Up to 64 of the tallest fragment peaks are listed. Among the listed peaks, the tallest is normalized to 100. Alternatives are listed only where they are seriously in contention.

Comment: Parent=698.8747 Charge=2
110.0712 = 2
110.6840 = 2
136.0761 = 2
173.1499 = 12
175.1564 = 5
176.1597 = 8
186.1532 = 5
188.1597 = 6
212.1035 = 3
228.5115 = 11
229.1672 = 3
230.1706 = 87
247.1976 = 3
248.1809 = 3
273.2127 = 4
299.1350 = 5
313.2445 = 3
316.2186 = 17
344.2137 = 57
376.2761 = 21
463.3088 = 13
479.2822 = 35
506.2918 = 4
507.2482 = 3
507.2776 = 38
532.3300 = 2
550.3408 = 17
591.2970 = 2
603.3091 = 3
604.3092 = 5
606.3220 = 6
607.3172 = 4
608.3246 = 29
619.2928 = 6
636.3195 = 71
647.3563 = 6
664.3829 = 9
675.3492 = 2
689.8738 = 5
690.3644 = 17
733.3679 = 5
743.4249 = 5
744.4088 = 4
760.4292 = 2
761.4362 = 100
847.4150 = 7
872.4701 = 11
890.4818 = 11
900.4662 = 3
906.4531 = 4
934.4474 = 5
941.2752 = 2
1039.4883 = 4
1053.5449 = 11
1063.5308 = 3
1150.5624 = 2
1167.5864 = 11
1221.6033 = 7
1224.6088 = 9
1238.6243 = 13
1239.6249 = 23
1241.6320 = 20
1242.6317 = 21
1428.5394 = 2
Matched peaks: Imm-Y (136.0761), PN internal (212.1035), whole tag (230.1706), PNS internal (299.1350), a1 (316.2186), b1 (344.2137), y1 (376.2761), y2 (463.3088), a2 (479.2822), b2 (507.2776), y3-H2O (532.3300), y3 (550.3408), a3 (608.3246), b3-NH3 (619.2928), b3 (636.3195), y4-NH3 (647.3563), y4 (664.3829), prec-H2O^2+ (689.8738), prec-NH3^2+ (690.3644), b4 (733.3679), y5-H2O (743.4249), y5-NH3 (744.4088), y5 (761.4362), b5 (847.4150), y6-H2O (872.4701), y6 (890.4818), a6 (906.4531), b6 (934.4474), y7 (1053.5449)
Putative peptide: [+229.1629]-NYEPNSSK[+229.1629]
Est. probability: 99%
Modified residues: a TMT 6/10/11-plex tag on the N-terminus and a TMT 6/10/11-plex tag on K8
Molecular formula: C55[13C]8H99N13[15N]2O20
Theoretical neutral mass: 1395.7400 Da
Mass error: -3.7 ppm
Intensity explained: 74%
Backbone bonds with an ion: 7 of 7
From protein: Plasma membrane-associated coenzyme Q6 reductase PGA3 (PGA3, Q12746)
Protein's organism: Saccharomyces cerevisiae
Neutral mass: 1395.735 Da
Order not shown by the fragments: none

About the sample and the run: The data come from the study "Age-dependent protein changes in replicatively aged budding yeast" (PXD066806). Sampled organism(s): Saccharomyces cerevisiae. Recorded for this sample: strain: BY4743 (diploid); material: isolated nuclei. The digestion used trypsin. The mass spectrometer was Q Exactive.